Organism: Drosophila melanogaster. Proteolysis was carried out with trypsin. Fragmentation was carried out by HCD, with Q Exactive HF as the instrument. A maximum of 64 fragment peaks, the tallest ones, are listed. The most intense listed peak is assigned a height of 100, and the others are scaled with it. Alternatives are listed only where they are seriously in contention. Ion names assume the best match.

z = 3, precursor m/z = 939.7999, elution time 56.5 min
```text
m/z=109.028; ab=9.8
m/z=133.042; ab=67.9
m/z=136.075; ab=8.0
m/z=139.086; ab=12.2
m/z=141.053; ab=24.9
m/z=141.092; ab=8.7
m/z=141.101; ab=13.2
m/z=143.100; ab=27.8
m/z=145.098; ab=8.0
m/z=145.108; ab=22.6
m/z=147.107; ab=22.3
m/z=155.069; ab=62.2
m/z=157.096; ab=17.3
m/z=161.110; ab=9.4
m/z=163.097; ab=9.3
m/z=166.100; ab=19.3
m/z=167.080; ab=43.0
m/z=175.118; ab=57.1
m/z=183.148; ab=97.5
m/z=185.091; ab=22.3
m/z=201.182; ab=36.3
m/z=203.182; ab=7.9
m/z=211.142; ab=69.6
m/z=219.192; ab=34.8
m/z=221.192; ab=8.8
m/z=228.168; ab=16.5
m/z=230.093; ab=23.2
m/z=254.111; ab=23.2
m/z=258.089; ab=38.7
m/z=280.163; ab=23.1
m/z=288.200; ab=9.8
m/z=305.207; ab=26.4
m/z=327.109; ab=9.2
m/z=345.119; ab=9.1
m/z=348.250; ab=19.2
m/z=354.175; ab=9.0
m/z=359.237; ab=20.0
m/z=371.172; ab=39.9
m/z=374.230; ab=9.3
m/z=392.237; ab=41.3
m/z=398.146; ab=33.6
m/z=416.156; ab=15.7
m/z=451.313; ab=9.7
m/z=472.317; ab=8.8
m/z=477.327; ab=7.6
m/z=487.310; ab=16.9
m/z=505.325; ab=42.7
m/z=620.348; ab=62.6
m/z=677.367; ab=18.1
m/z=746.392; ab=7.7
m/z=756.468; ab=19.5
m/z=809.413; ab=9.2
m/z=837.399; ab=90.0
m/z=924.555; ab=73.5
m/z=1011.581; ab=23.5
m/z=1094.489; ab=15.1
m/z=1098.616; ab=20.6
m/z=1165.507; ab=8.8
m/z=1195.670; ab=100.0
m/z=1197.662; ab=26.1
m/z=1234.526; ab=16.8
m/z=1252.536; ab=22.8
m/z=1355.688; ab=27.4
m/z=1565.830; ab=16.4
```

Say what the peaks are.
175.118 = y_1 +R, 288.200 = y_2 +L, 359.237 = y_3 +A, 472.317 = y_4 +L, 756.468 = y_7 +GQV, 924.555 = y_9 +PA, 1011.581 = y_10 +S, 1098.616 = y_11 +S, 1195.670 = y_12 +P, 1355.688 = y_13 +C(+57.02), 1565.830 = y_15 +PI, 392.237 = b_1 +(+304.21)-S, 505.325 = b_2 +I, 620.348 = b_3 +N(+0.98), 677.367 = b_4 +G, 837.399 = b_5 +C(+57.02), 1094.489 = b_7 +PC(+57.02), 1165.507 = b_8 +A, 1252.536 = b_9 +S, 487.310 = b_2-H2O, 1234.526 = b_9-H2O, 477.327 = a_2, 157.096 = int SP-CO, 167.080 = int SP-H2O, 183.148 = int PI-CO, 185.091 = int SP, 211.142 = int PI, 230.093 = int C(+57.02)P-CO, 258.089 = int C(+57.02)P, 327.109 = int C(+57.02)PS-H2O, 345.119 = int C(+57.02)PS, 354.175 = int PAGQ, 371.172 = int PIC(+57.02), 416.156 = int PC(+57.02)AS, 133.042 = Imm-C(cam), 305.207 = tag ion

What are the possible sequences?
(+304.21)-SIN(+0.98)GC(+57.02)PC(+57.02)ASPIC(+57.02)PSSPAGQVLALR
Match confidence: 99%
Other candidates: none found

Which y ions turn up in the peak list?
y1, y2, y3, y4, y7, y9, y10, y11, y12, y13 and y15.